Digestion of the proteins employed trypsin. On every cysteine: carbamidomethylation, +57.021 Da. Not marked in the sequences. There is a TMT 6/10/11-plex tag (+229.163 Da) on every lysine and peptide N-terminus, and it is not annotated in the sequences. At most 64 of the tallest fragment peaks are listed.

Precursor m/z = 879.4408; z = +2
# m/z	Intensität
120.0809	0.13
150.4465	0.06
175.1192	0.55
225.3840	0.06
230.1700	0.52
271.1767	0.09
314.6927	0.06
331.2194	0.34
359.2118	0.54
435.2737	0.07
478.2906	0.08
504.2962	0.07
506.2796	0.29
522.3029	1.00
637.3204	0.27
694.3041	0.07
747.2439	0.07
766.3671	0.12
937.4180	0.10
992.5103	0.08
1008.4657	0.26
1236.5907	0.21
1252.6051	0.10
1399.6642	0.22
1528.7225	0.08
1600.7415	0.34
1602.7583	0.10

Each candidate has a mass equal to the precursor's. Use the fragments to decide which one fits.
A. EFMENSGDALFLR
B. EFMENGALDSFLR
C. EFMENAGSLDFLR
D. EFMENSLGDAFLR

The answer is B, EFMENGALDSFLR.

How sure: 0.99
Fragment matches:
522.3029  y4
175.1192  y1
359.2118  b1
230.1700  intact tag
331.2194  a1
506.2796  b2
637.3204  b3
1008.4657  b7
1399.6642  y12
1236.5907  b9
120.0809  F immonium
766.3671  b4
1252.6051  y11
937.4180  b6
271.1767  y2-NH3
478.2906  a2
992.5103  y9
504.2962  y4-H2O
435.2737  y3